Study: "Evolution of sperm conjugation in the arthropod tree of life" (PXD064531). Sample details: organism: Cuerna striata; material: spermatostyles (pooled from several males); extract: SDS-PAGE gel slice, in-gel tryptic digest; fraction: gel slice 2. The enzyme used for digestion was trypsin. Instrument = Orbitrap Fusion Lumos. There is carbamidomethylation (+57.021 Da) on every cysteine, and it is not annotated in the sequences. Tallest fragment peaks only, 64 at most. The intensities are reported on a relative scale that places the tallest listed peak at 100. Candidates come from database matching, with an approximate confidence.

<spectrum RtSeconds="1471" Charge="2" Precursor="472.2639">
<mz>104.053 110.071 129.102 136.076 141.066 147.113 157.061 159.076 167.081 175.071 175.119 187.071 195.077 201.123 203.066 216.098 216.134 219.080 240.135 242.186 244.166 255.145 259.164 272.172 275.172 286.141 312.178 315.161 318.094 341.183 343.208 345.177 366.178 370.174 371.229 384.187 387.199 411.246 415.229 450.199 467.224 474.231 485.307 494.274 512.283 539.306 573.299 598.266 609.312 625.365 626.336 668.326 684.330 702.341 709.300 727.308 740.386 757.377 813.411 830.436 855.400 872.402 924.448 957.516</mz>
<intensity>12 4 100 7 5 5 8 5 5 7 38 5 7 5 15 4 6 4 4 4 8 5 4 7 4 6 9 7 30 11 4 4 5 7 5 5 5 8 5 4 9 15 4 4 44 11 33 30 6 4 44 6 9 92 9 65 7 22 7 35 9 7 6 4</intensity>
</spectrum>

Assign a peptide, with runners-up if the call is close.
* IKEVSPDR, very high

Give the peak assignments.
702.341: y6, 175.119: y1, 830.436: y7, 573.299: y5, 474.231: y4, 684.330: y6-H2O, 813.411: y7-NH3, 370.174: y3-NH3, 371.229: b3, 387.199: y3, 242.186: b2
Probable co-eluting peptide: ADMSQVHR, 2+, precursor 472.22. Ions: 187.071: b2, 312.178: y2, 411.246: y3, 539.306: y4, 626.336: y5, 757.377: y6, 872.402: y7